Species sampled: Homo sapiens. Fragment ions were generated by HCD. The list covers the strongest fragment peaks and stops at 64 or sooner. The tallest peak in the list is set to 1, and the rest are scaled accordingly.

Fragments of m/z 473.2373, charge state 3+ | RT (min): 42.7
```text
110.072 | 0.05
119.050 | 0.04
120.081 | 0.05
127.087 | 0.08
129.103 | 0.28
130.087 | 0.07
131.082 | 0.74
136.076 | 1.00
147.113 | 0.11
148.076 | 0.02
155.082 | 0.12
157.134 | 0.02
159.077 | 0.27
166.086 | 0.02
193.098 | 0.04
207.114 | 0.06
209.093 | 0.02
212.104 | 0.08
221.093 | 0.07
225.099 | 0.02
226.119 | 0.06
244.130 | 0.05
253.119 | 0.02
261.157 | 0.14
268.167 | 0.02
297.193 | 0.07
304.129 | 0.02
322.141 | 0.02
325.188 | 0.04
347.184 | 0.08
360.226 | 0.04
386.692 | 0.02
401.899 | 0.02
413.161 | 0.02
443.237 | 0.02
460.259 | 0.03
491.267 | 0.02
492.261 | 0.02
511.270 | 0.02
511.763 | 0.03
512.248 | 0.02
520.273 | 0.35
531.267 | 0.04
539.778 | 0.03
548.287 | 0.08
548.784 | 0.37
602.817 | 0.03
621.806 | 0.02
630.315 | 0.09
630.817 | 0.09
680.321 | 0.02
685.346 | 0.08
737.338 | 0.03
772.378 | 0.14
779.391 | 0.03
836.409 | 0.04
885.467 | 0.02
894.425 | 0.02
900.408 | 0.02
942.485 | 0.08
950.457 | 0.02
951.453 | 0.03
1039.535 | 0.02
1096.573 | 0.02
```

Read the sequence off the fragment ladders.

The precursor ion at m/z 473.2373 carries charge 3+, so its neutral mass is 1416.690 Da.

y ladder, starting at 19.018 for water plus a proton, read from the C-terminus:
y1 147.113: +128.095 = K
y2 261.157: +114.044 = N
y3 360.226: +99.069 = V
y4 491.267: +131.041 = M
y5 548.287: +57.020 = G
y6 685.346: +137.059 = H
y7 772.378: +87.032 = S
y8 885.467: +113.089 = L/I
y9 942.485: +57.018 = G
y10 1039.535: +97.050 = P
Between the last y ion and the whole peptide (MH+): 378.16 = a gap, left open

From a start of one proton (1.007), the b ions read from the N-terminal end:
b2 159.077: +158.070 = a gap consistent with A + S, or G + T
b3 322.141: +163.064 = Y

From b 322.141, y 1039.535 and the neutral mass: 57.03 = G

These singly charged ions give only part of the sequence: [gap 158.070]YGPGLSHGMVNK. Mass does not tell L from I, so L stands for either.

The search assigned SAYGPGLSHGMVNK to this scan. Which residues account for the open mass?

158.070: SA, 158.069 by calculation
Whole peptide: calculated 1416.682 Da, measured 1416.690.

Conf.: 99%
Peak labels: 110.072 -> Imm-H, 127.087 -> internal-GP-CO, 129.103 -> y_1-H2O, 130.087 -> y_1-NH3, 131.082 -> y_2++, 136.076 -> Imm-Y, 147.113 -> y_1, 155.082 -> internal-GP, 159.077 -> b_2, 193.098 -> internal-YG-CO, 212.104 -> internal-GPG, 221.093 -> internal-YG, 225.099 -> internal-SH, 244.130 -> y_2-NH3, 261.157 -> y_2, 268.167 -> internal-PGL, 304.129 -> b_3-H2O, 322.141 -> b_3, 325.188 -> internal-GPGL, 360.226 -> y_3, 386.692 -> y_7++, 413.161 -> internal-SHGM, 443.237 -> y_8++, 491.267 -> y_4, 492.261 -> internal-PGLSH, 511.270 -> y_10-H2O++, 511.763 -> y_10-NH3++, 520.273 -> y_10++, 531.267 -> y_5-NH3, 539.778 -> y_11-H2O++, 548.287 -> y_5, 548.784 -> y_11++, 621.806 -> y_12-NH3++, 630.315 -> y_12++, 630.817 -> y_12++ M+1, 685.346 -> y_6, 772.378 -> y_7, 885.467 -> y_8, 942.485 -> y_9, 1039.535 -> y_10